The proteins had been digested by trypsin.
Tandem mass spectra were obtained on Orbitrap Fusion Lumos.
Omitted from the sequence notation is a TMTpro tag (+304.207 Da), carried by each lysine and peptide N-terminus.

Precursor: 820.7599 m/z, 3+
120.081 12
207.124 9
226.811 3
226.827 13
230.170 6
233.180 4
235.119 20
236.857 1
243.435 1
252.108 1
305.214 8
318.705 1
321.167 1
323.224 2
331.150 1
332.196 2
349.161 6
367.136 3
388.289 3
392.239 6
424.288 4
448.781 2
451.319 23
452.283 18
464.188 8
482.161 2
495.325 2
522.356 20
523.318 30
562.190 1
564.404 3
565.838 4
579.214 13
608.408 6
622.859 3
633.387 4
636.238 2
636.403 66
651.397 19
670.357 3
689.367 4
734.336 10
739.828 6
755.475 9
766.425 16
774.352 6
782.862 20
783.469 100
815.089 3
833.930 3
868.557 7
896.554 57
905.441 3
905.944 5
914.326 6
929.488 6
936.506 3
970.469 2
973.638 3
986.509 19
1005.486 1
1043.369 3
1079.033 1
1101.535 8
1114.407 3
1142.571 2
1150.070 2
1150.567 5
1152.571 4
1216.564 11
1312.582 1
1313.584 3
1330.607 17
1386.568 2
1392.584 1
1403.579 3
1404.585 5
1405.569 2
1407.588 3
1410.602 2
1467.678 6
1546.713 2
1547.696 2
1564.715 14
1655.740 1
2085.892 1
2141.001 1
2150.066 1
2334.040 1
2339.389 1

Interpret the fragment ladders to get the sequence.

From precursor m/z 820.7599 and charge 3+, the neutral mass comes to 2459.258 Da.

y series, read from the C-terminus, starting from water plus a proton (19.018):
y1 451.319: +432.301 = K(+304.21)
y2 522.356: +71.037 = A
y3 651.397: +129.041 = E
y4 766.425: +115.028 = D
y5 929.488: +163.063 = Y
y6 986.509: +57.021 = G
y7 1101.535: +115.026 = a mass that would fit D
y8 1216.564: +115.029 = D
y9 1330.607: +114.043 = N
y11 1564.715: +234.108 = a gap that could be A + Y, or F + S, or H + P
Final y -> MH+: 895.55 = a gap, not read here

b ions in order from the N-terminus, measured from a proton (1.007):
b1 452.283: +451.276 = F with the terminal +304.21
b2 523.318: +71.035 = A
b3 636.403: +113.085 = L/I
b4 783.469: +147.066 = F
b5 896.554: +113.085 = L/I

Partial sequence: FALFL[234.108 Da]ND[115.026 Da]GYDEAK. Any L could be I.

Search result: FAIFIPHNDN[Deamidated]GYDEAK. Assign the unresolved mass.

234.108 Da is PH, whose residues add up to 234.112.
115.026 Da is N[Deamidated], whose residues add up to 115.027.
Peptide mass: 2459.262 Da (calculated).

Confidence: confident, 99%
Ion assignments:
120.081: imm F
207.124: internal PH-CO
235.119: internal PH
252.108: internal HN
305.214: cleaved tag
332.196: internal AIF
349.161: internal PHN
367.136: internal HND
424.288: a1
451.319: y1
452.283: b1
464.188: internal PHND
482.161: internal HNDN[Deamidated]
495.325: a2
522.356: y2
523.318: b2
565.838: b7++
579.214: internal PHNDN[Deamidated]
608.408: a3
622.859: b8++
633.387: y3-H2O
636.238: internal PHNDN[Deamidated]G
636.403: b3
651.397: y3
734.336: y10++
755.475: a4
766.425: y4
774.352: y11-NH3++
782.862: y11++
783.469: b4
815.089: precursor-NH3+++
868.557: a5
896.554: b5
905.441: b13++
905.944: b13++ 13C
929.488: y5
986.509: y6
1005.486: b15++
1101.535: y7
1216.564: y8
1313.584: y9-NH3
1330.607: y9
1546.713: y11-H2O
1547.696: y11-NH3
1564.715: y11